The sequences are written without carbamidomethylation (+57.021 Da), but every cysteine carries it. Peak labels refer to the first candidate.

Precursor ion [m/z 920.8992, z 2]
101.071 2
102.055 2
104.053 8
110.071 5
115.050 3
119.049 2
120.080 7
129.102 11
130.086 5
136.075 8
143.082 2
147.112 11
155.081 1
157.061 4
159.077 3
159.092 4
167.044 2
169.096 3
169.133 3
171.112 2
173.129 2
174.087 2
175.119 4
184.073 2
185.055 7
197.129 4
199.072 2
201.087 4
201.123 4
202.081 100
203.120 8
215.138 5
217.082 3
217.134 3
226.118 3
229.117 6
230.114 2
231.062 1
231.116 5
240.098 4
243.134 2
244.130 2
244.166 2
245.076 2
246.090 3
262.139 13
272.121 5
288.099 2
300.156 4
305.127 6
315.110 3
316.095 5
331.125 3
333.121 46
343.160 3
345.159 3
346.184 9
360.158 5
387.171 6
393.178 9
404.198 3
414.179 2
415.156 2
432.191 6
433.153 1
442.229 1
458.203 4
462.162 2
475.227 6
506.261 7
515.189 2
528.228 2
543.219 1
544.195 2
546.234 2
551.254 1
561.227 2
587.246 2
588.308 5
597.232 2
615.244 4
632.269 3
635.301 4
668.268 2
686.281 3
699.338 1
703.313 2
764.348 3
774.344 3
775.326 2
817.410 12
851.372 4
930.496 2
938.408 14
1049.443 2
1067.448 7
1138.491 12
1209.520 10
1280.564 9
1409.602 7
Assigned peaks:
147.112	y(1) +K
262.139	y(2) +D
393.178	y(3) +M
506.261	y(4) +L
635.301	y(5) +E
764.348	y(6) +E
851.372	y(7) +S
938.408	y(8) +S
1067.448	y(9) +E
1138.491	y(10) +A
1209.520	y(11) +A
1280.564	y(12) +A
1409.602	y(13) +E
202.081	b(2) +SN
333.121	b(3) +M
432.191	b(4) +V
561.227	b(5) +E
632.269	b(6) +A
703.313	b(7) +A
774.344	b(8) +A
129.102	y(1)-H2O
130.086	y(1)-NH3
244.130	y(2)-H2O
1049.443	y(9)-H2O
184.073	b(2)-H2O
185.055	b(2)-NH3
315.110	b(3)-H2O
316.095	b(3)-NH3
414.179	b(4)-H2O
543.219	b(5)-H2O
615.244	b(6)-NH3
686.281	b(7)-NH3
174.087	a(2)
305.127	a(3)
143.082	internal AA
199.072	internal ES-H2O
201.087	internal EA
201.123	internal VE-CO
203.120	internal MV-CO
215.138	internal EL-CO
217.082	internal ES
229.117	internal VE
231.116	internal MV
243.134	internal EL
246.090	internal NM
272.121	internal EAA
300.156	internal VEA
343.160	internal EAAA
345.159	internal NMV
360.158	internal MVE
433.153	internal ESSE
102.055	E immonium
104.053	M immonium
Call: SNMVEAAAESSEELMDK (near certain)
Chemical formula: C73H121N19O32S2 | Calculated mass: 1839.7866 Da | Error: -1.5 ppm | Matched intensity: 73% | Bonds covered: 15 of 16 | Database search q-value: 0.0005 | Measured neutral mass: 1839.784 Da

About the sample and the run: Proteins were digested with trypsin. The instrument used was Q Exactive. Processing: isotope clusters collapsed and converted to charge 1; other peaks left as measured.